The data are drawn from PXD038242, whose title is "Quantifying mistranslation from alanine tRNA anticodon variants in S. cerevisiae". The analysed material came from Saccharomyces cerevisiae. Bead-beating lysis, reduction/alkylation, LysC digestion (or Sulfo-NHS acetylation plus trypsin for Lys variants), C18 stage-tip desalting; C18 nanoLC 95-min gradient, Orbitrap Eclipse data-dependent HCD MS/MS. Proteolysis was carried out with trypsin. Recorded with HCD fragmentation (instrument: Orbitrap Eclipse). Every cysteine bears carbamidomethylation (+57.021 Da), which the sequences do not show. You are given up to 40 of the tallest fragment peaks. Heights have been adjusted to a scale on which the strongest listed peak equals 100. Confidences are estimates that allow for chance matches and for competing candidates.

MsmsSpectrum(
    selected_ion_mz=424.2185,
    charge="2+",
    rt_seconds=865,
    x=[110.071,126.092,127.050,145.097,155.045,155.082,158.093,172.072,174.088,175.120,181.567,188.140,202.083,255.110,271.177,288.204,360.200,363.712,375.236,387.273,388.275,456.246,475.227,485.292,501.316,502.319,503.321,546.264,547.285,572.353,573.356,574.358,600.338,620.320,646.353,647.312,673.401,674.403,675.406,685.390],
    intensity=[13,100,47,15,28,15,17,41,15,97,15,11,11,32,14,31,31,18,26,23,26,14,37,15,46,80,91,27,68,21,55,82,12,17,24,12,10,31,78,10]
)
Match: NSVGDISR
Match confidence: probable, 95%
Molecular formula: C33H58N12O14
Mass error: +3.4 ppm
Matched intensity: 19%
Source protein: Protein STU2 (STU2, P46675)
Protein positions: 39-46
Order not fixed by the main ion series: N1-S2, G4-D5, I6-S7
Marked peaks:
| m/z | ion |
|---|---|
| 175.120 | y1 |
| 375.236 | y3 |
| 547.285 | y5 |
| 646.353 | y6 |
| 202.083 | b2 |
| 158.093 | y1-NH3 |
| 174.088 | a2 |